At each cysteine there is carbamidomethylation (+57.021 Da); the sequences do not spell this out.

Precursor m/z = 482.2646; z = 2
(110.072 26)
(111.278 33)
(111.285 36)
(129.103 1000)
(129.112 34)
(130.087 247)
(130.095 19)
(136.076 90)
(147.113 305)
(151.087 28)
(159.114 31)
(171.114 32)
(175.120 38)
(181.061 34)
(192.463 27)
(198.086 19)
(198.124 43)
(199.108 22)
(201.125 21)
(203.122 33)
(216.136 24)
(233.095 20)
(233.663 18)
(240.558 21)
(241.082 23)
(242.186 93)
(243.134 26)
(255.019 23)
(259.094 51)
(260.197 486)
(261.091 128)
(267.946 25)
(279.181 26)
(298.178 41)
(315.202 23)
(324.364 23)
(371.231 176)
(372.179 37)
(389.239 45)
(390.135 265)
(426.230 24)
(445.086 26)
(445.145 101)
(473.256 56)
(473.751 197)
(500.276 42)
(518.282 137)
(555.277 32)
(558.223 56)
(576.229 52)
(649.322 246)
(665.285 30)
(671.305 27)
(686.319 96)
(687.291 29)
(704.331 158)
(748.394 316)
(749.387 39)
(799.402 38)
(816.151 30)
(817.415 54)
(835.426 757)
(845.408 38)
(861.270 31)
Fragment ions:
y1-H2O+: 129.10
y7+: 835.43
y2+: 260.20
y6+: 748.39
y1+: 147.11
internal MEE: 390.14
y1-NH3+: 130.09
y5+: 649.32
precursor-NH3++: 473.75
y3-H2O+: 371.23
b6+: 704.33
y4+: 518.28
internal ME: 261.09
b6-H2O+: 686.32
y2-H2O+: 242.19
precursor-H2O++: 473.26
b7+: 817.42
internal EE: 259.09
y3+: 389.24
b2-H2O+: 198.12
y4-H2O+: 500.28
b3-NH3+: 298.18
b7-H2O+: 799.40
internal EEL: 372.18
internal EL: 243.13
b2+: 216.14
b3+: 315.20
internal EE-H2O: 241.08
b2-NH3+: 199.11
internal ME-CO: 233.10
Proposed peptide: KSVMEELK, probability 99%
Mods: none
Formula: C41H74N10O14S
Monoisotopic mass: 962.5107 Da
Share of listed intensity explained: 82%
Backbone bonds with an ion: 7 of 7

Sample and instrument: Organism: Homo sapiens. MS/MS fragmentation: HCD.